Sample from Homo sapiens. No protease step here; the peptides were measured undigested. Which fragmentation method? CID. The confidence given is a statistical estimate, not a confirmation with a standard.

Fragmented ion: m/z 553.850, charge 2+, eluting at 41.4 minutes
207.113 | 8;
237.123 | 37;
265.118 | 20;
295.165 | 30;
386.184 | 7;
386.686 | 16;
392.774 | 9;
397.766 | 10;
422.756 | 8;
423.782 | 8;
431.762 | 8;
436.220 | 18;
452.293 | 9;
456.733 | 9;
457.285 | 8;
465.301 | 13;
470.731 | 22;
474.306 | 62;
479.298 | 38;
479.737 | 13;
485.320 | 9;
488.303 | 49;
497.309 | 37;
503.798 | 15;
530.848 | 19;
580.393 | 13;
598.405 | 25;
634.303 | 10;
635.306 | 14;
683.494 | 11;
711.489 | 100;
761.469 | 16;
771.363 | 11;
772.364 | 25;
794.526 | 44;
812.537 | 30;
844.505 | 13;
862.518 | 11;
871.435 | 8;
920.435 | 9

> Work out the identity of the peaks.
- y2 +YI, 295.17
- y8++, 497.31
- b4, 485.32
- b5 +I, 598.41
- b6 +I, 711.49
- b7 +T, 812.54
- b8++ +Y, 488.30
- b5-H2O, 580.39
- b7-H2O, 794.53
- b7-H2O++, 397.77
- b8-H2O++, 479.30
- a6, 683.49
- internal-TY-CO, 237.12
- internal-TY, 265.12

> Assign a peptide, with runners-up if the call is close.
1. IRSKIITYI | 0.99